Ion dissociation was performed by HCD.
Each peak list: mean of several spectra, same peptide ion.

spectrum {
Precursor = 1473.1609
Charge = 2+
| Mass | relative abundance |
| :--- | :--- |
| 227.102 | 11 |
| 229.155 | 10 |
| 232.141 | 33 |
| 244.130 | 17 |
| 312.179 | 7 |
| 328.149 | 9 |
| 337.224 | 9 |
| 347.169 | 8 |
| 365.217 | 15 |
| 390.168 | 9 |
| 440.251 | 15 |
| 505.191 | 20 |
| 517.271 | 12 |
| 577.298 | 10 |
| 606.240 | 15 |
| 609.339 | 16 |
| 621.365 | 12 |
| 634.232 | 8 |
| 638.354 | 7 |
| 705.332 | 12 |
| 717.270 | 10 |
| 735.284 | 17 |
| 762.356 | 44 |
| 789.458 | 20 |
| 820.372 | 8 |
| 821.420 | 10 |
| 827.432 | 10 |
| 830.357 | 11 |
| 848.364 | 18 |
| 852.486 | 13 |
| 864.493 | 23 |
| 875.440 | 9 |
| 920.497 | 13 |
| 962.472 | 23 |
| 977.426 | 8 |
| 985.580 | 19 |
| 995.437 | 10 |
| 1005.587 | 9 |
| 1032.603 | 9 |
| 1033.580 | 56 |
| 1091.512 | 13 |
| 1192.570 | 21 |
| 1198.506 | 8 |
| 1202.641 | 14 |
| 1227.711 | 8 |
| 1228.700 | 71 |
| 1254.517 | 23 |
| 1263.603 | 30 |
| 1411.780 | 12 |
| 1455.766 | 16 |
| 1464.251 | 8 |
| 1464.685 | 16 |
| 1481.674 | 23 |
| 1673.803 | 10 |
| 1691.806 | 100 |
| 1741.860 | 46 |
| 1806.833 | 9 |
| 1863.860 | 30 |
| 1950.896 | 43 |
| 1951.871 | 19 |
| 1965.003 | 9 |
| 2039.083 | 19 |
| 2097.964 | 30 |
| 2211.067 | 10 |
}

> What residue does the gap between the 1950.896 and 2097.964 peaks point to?
A residue mass of 147.068, that of phenylalanine (F), matches the observed gap of 147.068.

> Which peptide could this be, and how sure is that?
{"TPEYDELFSGDPIW[Dioxidation]ATESIGGMGLDGR": "99%"}

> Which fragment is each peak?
{"227.102": "internal-PE", "232.141": "y2", "328.149": "b3", "347.169": "y3", "390.168": "internal-PEY", "505.191": "internal-PEYD", "517.271": "y5", "606.240": "b5", "634.232": "internal-PEYDE", "705.332": "y7", "717.270": "b6-H2O", "735.284": "b6", "762.356": "y8", "820.372": "a7", "830.357": "b7-H2O", "848.364": "b7", "875.440": "y9", "962.472": "y10", "977.426": "b8-H2O", "995.437": "b8", "1091.512": "y11", "1192.570": "y12", "1254.517": "b11", "1263.603": "y13", "1481.674": "y14", "1673.803": "y16-H2O", "1691.806": "y16", "1806.833": "y17", "1863.860": "y18", "1950.896": "y19", "1951.871": "y19 iso1", "2097.964": "y20", "2211.067": "y21"}

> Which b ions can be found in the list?
b3, b5, b6, b7, b8 and b11.

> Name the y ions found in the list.
y2, y3, y5, y7, y8, y9, y10, y11, y12, y13, y14, y16, y17, y18, y19, y20 and y21.

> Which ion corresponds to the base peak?
The peak at m/z 1691.806 is assigned to y16, which represents the last 16 residues (PIWATESIGGMGLDGR), charge 1+.